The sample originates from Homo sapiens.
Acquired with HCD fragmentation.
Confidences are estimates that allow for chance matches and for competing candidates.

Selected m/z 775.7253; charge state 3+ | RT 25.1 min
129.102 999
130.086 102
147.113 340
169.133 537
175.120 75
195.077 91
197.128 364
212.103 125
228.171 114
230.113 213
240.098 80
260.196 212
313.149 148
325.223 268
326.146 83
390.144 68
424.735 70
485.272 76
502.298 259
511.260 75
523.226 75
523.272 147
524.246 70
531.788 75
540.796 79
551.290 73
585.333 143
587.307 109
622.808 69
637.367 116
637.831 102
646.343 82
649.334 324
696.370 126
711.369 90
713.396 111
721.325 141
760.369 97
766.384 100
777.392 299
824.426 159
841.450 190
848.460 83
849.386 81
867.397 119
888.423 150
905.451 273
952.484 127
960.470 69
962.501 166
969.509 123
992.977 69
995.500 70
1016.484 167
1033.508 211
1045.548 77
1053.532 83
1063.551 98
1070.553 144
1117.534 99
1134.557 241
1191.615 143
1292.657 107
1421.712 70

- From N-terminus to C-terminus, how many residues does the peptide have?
  The peptide is 23 residues long.

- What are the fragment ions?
  147.113: y1 +K; 260.196: y2 +L; 502.298: y4 +NQ; 649.334: y5 +M[+15.9949]; 777.392: y6 +Q; 905.451: y7 +Q; 1033.508: y8 +Q; 1134.557: y9 +T; 197.128: b2 +PV; 325.223: b3 +K; 637.367: b7; 848.460: b10 +PGG; 424.735: b10(2+); 962.501: b12 +GG; 1063.551: b13 +T; 1191.615: b14 +Q; 1292.657: b15 +T; 129.102: y1-H2O; 130.086: y1-NH3; 485.272: y4-NH3; 585.333: y5-CH4SO; 713.396: y6-CH4SO; 760.369: y6-NH3; 841.450: y7-CH4SO; 888.423: y7-NH3; 969.509: y8-CH4SO; 1016.484: y8-NH3; 1070.553: y9-CH4SO; 1117.534: y9-NH3; 622.808: y10-H2O(2+); 1045.548: b13-H2O; 523.272: b13-H2O(2+); 587.307: b14-H2O(2+); 637.831: b15-H2O(2+); 766.384: b17-NH3(2+); 169.133: a2; 212.103: internal-GGP; 228.171: internal-VK; 230.113: internal-TQ; 313.149: internal-PTGG; 326.146: internal-PGGGG; 390.144: internal-QM[+15.9949]N

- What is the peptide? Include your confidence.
  #1 PVKPTGGPGGGGTQTQQQM[+15.9949]NQLK, 99%

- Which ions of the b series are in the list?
  b2, b3, b7, b10, b12, b13, b14 and b15.

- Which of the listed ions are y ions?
  y1, y2, y4, y5, y6, y7, y8 and y9.